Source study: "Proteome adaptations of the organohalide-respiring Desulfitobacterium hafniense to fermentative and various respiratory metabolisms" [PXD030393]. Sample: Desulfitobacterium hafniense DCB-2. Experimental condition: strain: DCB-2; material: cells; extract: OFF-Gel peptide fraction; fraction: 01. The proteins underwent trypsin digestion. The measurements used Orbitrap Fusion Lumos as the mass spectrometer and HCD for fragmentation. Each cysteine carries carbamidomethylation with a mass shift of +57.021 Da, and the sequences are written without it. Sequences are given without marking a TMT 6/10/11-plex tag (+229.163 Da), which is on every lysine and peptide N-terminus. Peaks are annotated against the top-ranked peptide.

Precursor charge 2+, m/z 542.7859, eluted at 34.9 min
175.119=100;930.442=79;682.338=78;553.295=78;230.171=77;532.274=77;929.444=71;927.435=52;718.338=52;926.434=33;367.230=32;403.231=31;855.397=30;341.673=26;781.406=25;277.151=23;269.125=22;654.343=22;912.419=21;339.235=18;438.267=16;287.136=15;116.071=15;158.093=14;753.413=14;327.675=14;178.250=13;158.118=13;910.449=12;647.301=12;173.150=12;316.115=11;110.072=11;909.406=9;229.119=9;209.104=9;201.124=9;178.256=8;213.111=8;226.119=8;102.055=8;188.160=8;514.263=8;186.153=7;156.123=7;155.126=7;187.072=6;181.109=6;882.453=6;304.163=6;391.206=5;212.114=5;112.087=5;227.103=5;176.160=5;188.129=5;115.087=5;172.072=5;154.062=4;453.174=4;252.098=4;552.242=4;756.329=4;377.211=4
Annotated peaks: 175.119 -> y1 | 682.338 -> b4 | 553.295 -> b3 | 230.171 -> whole tag | 532.274 -> y4 | 718.338 -> y6 | 367.230 -> b1 | 403.231 -> y3 | 341.673 -> b4²⁺ | 781.406 -> b5 | 654.343 -> a4 | 339.235 -> a1 | 438.267 -> b2 | 287.136 -> y2-NH3 | 158.093 -> y1-NH3 | 753.413 -> a5 | 910.449 -> b6 | 647.301 -> y5 | 316.115 -> ADE internal | 110.072 -> immonium H | 229.119 -> EV internal | 201.124 -> EV-CO internal | 102.055 -> immonium E | 514.263 -> y4-H2O | 187.072 -> AD internal | 882.453 -> a6 | 304.163 -> y2 | 391.206 -> b5²⁺ | 112.087 -> immonium R-NH3
Assignment: HADEVER 99%
Modifications: only the fixed ones
Molecular formula: C42[13C]4H74N13[15N]O16
Monoisotopic mass: 1083.5512 Da
Mass error: +5.6 ppm
Explained intensity: 60%
Backbone bonds with an ion: 6 of 6
Protein match: D-lactate dehydrogenase (Cytochrome) (Dhaf_4382, B8FVI5)
Location: 387-393
Neutral mass: 1083.557 Da